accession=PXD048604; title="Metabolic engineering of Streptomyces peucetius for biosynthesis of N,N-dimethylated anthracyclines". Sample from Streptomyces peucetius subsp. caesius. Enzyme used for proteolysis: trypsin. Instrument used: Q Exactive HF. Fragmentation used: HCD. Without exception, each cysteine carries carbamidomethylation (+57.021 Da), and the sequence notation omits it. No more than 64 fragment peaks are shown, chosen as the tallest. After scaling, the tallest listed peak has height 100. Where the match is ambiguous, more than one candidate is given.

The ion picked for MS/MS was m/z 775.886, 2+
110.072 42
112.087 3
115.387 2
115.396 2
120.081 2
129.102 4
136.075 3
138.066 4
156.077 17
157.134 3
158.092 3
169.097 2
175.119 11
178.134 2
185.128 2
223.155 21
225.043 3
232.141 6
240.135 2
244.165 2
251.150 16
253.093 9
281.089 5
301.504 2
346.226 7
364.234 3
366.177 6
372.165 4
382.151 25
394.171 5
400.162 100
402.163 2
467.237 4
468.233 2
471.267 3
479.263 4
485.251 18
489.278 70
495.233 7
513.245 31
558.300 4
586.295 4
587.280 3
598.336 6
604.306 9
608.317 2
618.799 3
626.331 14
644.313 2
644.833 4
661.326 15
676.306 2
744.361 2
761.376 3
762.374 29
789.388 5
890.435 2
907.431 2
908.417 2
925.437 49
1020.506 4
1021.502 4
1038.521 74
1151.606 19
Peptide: FDHILYTGN(+0.98)GTVGR [0.99]
Mods: deamidation on N9
Molecular formula: C69H103N19O22
Monoisotopic mass: 1549.7525 Da
Backbone bonds with an ion: 10 of 13
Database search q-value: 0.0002
Source protein: Aldehyde dehydrogenase (OGH68_33945, A0ABY6IJB9)
Protein positions: 186-199
Organism: Streptomyces peucetius
Neutral mass: 1549.757 Da
Stretches of unproven order: F1-D2, G10-V12
Matched peaks:
* 110.072 = imm. H
* 112.087 = imm. R-NH3
* 120.081 = imm. F
* 136.075 = imm. Y
* 158.092 = y1-NH3
* 175.119 = y1
* 223.155 = int(HI-CO)
* 232.141 = y2
* 251.150 = int(HI)
* 253.093 = int(DH)
* 364.234 = int(HIL)
* 366.177 = int(DHI)
* 372.165 = a3
* 382.151 = b3-H2O
* 400.162 = b3
* 471.267 = y5-H2O
* 479.263 = int(DHIL)
* 485.251 = a4
* 489.278 = y5
* 495.233 = b4-H2O
* 513.245 = b4
* 586.295 = y6-H2O
* 587.280 = y6-NH3
* 598.336 = a5
* 604.306 = y6
* 608.317 = b5-H2O
* 626.331 = b5
* 644.833 = y12^2
* 661.326 = y7
* 744.361 = y8-H2O
* 762.374 = y8
* 789.388 = b6
* 890.435 = b7
* 907.431 = y9-H2O
* 908.417 = y9-NH3
* 925.437 = y9
* 1020.506 = y10-H2O
* 1021.502 = y10-NH3
* 1038.521 = y10
* 1151.606 = y11